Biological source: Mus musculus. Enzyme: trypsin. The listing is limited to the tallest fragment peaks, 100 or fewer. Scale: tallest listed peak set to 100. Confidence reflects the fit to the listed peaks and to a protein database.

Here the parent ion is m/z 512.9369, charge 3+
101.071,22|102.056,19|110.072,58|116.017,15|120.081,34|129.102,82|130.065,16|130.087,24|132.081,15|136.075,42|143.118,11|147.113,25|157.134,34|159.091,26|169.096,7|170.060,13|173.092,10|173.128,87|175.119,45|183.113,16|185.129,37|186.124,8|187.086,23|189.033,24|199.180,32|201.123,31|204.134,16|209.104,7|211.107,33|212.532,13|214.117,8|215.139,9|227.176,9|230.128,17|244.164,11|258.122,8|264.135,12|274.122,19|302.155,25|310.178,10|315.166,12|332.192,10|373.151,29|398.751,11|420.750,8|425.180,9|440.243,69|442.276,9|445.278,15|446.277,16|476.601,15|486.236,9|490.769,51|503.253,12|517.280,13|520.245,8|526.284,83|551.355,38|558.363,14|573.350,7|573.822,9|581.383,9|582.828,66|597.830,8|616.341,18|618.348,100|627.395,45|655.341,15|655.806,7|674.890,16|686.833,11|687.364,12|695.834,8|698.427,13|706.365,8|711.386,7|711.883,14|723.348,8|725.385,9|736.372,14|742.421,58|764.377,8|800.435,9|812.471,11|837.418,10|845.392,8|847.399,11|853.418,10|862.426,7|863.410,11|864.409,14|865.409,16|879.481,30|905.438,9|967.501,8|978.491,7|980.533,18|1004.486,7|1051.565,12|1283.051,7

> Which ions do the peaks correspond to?
y1 = 175.119 | y5 = 627.395 | y6 = 742.421 | y7 = 879.481 | y7(2+) = 440.243 | y8 = 980.533 | y8(2+) = 490.769 | y9 = 1051.565 | y9(2+) = 526.284 | y10(2+) = 582.828 | y11(2+) = 618.348 | y12(2+) = 674.890 | b1 = 189.033 | b3 = 373.151 | b4 = 486.236 | y6-17 = 725.385 | y9-18(2+) = 517.280 | y10-18(2+) = 573.822 | a2 = 274.122 | ATHD internal = 425.180 | imm(H) = 110.072

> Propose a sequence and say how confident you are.
(fo)-C(cam)LALATHDNPLKR
Confidence in the match: 0.90